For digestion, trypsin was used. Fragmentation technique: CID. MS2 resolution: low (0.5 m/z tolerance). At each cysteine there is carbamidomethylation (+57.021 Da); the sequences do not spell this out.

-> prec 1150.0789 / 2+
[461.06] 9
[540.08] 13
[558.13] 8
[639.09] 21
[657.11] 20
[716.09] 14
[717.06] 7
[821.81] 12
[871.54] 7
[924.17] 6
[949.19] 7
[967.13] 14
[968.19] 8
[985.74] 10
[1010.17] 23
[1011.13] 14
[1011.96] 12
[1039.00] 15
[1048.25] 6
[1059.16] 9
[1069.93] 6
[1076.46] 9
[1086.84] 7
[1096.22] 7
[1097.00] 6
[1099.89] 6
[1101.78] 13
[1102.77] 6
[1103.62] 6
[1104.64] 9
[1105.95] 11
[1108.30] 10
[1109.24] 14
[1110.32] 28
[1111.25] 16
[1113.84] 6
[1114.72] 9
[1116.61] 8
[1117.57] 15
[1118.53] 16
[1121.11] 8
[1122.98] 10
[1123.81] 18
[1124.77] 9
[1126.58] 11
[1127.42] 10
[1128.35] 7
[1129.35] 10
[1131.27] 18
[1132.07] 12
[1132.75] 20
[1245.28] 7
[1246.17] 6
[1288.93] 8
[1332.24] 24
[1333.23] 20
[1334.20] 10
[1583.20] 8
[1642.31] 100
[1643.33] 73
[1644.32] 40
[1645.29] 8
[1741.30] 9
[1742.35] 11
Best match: ETVVEVPNVSWDDIGGLENVK
Match probability: 90%
Theoretical neutral mass: 2298.1380 Da
Error: +2.3 ppm
Matched intensity: 40%
Backbone bonds with an ion: 6 of 20
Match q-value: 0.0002
Stretches of unproven order: E1-E5, P7-V9, D12-I14, G15-K21
Ion assignments:
m/z 1642.31: y15+
m/z 1643.33: y15+ isotope
m/z 1332.24: y12+
m/z 639.09: b6-H2O+
m/z 657.11: b6+
m/z 1333.23: y12+ isotope
m/z 716.09: y7+
m/z 967.13: b9+
m/z 540.08: b5-H2O+
m/z 821.81: y15++
m/z 1059.16: y10+
m/z 558.13: b5+
m/z 968.19: b9+ isotope
m/z 717.06: y7+ isotope
m/z 949.19: b9-H2O+
m/z 1245.28: y11+
m/z 1246.17: y11+ isotope